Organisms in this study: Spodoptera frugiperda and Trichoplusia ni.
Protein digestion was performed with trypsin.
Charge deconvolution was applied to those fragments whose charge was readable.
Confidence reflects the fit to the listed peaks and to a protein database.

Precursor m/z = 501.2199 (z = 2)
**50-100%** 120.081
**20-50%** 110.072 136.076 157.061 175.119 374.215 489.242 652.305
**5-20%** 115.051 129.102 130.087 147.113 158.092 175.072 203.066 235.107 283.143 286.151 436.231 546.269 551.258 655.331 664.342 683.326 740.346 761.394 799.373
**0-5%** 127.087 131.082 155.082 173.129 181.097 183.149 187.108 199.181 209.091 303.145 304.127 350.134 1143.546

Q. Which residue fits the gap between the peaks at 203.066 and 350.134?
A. The interval measures 147.068 and matches phenylalanine (F), residue mass 147.068.

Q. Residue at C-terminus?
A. Arginine [R].

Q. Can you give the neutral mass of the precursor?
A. By the relation M = (m/z − 1.00728) × 2, M is 1000.425 Da.

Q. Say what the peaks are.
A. y1+ +R = 175.119, y3+ +AQ = 374.215, y4+ +D = 489.242, y5+ +Y = 652.305, y6+ +F = 799.373, b2+ +SD = 203.066, b3+ +F = 350.134, y1-NH3+ = 158.092, y2-NH3+ = 286.151, a2+ = 175.072, imm F = 120.081, imm Y = 136.076

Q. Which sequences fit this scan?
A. SDFYDAQR [confident, 99%]

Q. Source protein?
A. NADH dehydrogenase [ubiquinone] 1 alpha subcomplex subunit 9, mitochondrial (LOC118263461, A0A9R0CW62, Spodoptera frugiperda), residues 88 to 95; the same sequence is also encoded elsewhere (other genes: 1).